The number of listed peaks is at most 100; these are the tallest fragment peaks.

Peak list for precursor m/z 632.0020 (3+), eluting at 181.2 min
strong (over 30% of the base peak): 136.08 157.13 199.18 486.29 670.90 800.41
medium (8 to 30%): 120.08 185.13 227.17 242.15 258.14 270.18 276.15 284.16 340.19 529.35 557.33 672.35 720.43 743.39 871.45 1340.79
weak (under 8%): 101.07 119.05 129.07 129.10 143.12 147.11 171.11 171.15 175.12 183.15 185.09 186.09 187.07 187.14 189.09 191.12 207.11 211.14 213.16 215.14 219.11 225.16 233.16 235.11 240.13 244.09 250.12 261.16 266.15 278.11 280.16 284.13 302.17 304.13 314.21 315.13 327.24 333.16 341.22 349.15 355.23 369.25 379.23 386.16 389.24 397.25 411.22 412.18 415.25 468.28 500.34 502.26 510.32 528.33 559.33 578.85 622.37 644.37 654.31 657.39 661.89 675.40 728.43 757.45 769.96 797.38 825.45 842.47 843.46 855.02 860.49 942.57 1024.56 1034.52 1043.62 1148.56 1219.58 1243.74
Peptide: LLSTLFANYAGADAPIEK
Certainty: confident
Mods: none
Elemental formula: C87H136N20O27
Theoretical neutral mass: 1892.9884 Da
Source protein: Myosin-7 (MYH7, P12883)
Order not shown by the fragments: none
Fragment annotation:
101.07: internal AG-28
120.08: F immonium
129.07: internal AG
129.10: y1-18
136.08: Y immonium
147.11: y1
183.15: internal PI-28
186.09: internal AN
187.07: internal AD
187.14: internal TL-28
189.09: internal ST
191.12: internal FA-28
199.18: a2
207.11: internal YA-28
211.14: internal PI
215.14: internal TL
219.11: internal FA
227.17: b2
233.16: internal LF-28
235.11: internal YA
244.09: internal GAD
250.12: internal NY-28
258.14: y2-18
261.16: internal LF
276.15: y2
278.11: internal NY
284.16: internal LST-18
302.17: internal LST
314.21: b3
315.13: internal AGAD
333.16: internal FAN
340.19: internal PIE
349.15: internal ANY
389.24: y3
397.25: b4-18
411.22: internal APIE
415.25: b4
468.28: y4-18
486.29: y4
500.34: a5
510.32: b5-18
528.33: b5
557.33: y5
657.39: b6-18
672.35: y6
675.40: b6
728.43: b7-18
743.39: y7
800.41: y8
842.47: b8-18
843.46: b8-17
860.49: b8
871.45: y9
1148.56: y11
1219.58: y12

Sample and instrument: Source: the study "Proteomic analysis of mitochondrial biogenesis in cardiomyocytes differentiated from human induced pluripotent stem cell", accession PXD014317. The study covers Homo sapiens and Mus musculus. Conditions of this sample: material: iPSC-derived cardiomyocytes; time: day 105 of differentiation; extract: mitochondria-enriched protein extract. Digestion of the proteins employed trypsin. Acquisition was done on Q Exactive.